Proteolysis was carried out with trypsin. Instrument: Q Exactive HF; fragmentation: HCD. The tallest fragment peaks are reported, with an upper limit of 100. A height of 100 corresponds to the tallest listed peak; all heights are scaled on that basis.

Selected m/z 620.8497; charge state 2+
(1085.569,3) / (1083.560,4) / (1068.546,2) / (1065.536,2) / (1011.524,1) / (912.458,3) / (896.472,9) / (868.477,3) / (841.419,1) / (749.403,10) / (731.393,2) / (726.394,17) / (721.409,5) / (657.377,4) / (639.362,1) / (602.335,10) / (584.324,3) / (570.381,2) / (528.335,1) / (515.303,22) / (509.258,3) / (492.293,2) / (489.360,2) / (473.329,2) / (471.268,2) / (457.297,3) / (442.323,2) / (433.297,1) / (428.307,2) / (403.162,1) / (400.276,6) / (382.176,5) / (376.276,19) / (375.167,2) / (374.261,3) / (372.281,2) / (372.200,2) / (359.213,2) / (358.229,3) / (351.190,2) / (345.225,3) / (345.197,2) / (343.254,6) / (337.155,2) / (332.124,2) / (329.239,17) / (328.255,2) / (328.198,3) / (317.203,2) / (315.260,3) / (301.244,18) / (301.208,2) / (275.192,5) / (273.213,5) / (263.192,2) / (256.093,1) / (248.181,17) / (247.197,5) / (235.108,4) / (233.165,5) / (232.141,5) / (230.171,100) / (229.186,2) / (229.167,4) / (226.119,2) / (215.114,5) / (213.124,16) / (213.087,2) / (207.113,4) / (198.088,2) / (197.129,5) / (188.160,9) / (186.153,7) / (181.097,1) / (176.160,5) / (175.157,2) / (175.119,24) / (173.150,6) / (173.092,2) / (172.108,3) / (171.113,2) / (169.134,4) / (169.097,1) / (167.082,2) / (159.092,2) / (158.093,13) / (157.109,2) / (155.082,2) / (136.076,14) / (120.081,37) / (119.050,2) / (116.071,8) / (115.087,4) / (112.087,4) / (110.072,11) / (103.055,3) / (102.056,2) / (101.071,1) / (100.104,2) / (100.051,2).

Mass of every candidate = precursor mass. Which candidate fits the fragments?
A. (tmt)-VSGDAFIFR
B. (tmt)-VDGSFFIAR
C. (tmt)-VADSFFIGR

Option: C; peptide: (tmt)-VADSFFIGR. The counts of b and y ions that match are 3 for A, 3 for B and 14 for C.

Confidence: 0.99
Peaks accounted for: 112.087 imm(R-NH3) | 120.081 imm(F) | 157.109 y_1-H2O | 158.093 y_1-NH3 | 175.119 y_1 | 215.114 y_2-NH3 | 230.171 intact tag | 232.141 y_2 | 301.244 a_1 | 328.198 y_3-NH3 | 329.239 b_1 | 345.225 y_3 | 372.281 a_2 | 382.176 int. SFF | 400.276 b_2 | 492.293 y_4 | 515.303 b_3 | 584.324 b_4-H2O | 602.335 b_4 | 639.362 y_5 | 721.409 a_5 | 726.394 y_6 | 731.393 b_5-H2O | 749.403 b_5 | 841.419 y_7 | 868.477 a_6 | 896.472 b_6 | 912.458 y_8